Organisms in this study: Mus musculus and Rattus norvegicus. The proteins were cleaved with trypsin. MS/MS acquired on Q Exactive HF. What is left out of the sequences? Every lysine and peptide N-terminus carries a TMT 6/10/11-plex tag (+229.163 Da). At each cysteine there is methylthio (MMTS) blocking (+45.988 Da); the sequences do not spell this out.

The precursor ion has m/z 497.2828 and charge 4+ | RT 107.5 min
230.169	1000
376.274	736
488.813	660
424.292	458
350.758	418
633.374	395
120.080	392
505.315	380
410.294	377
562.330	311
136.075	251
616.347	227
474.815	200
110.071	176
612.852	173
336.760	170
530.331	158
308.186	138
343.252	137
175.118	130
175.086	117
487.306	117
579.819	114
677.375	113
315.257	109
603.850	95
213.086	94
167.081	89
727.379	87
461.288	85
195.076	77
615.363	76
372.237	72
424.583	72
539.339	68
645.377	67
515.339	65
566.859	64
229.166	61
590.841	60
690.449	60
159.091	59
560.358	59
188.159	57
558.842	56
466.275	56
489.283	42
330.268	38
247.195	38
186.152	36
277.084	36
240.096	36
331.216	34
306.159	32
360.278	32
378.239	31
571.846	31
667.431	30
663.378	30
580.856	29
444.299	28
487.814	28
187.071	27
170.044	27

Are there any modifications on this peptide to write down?
Yes, record oxidation on M5.

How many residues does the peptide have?
The peptide has 10 residues.

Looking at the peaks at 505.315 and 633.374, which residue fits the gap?
The residue matching the gap of 128.059 is glutamine (Q), residue mass 128.059.

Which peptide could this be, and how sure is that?
#1 LKFEM(+15.99)TEQEK [0.99]

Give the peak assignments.
imm(F) = 120.08, tag ion = 230.17, internal EM(+15.99) = 277.08, y3-H2O^2 = 308.19, a1 = 315.26, b1 = 343.25, b2^2 = 350.76, y1 = 376.27, b3^2 = 424.29, y2-H2O = 487.31, b4^2 = 488.81, y2 = 505.32, b5^2 = 562.33, b6-H2O^2 = 603.85, b6^2 = 612.85, y3-H2O = 615.36, y3-NH3 = 616.35, y3 = 633.37, b7^2 = 677.38

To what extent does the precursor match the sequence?
By calculation the m/z is 497.2851, which means an error of -4.6 ppm.